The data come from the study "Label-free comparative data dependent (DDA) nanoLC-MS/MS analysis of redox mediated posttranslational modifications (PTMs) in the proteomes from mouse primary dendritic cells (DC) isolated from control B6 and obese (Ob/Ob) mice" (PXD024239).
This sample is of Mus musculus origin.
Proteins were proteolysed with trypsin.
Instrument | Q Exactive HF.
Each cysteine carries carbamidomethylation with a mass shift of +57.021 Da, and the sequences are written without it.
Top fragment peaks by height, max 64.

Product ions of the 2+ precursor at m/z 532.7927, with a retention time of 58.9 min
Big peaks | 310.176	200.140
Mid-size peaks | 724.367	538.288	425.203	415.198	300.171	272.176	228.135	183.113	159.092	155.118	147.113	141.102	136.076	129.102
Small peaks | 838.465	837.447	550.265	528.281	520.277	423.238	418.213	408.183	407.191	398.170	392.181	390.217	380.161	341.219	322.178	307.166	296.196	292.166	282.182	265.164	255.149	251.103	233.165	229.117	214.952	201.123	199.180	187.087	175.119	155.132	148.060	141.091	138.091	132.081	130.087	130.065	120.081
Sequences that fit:
#1 NILWLDYK [near certain, 99%]
Mods: none | Calculated monoisotopic mass: 1063.5702 Da | Precursor mass error: +0.6 ppm | Explained intensity: 73% | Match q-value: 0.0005 | From protein: Pyruvate kinase PKM (Pkm, P52480) | Protein positions: 155-162 | Protein's organism: Mus musculus
Peaks accounted for:
y1-18	129.102
y1-17	130.087
imm Y	136.076
y1	147.113
imm W	159.092
a2	200.140
LD-28 internal	201.123
b2	228.135
LD internal	229.117
LW-28 internal	272.176
y2-18	292.166
LW internal	300.171
y2	310.176
b3	341.219
LDY internal	392.181
y3-18	407.191
WLD internal	415.198
y3	425.203
y4-18	520.277
LWLD internal	528.281
y4	538.288
y5	724.367
y6	837.447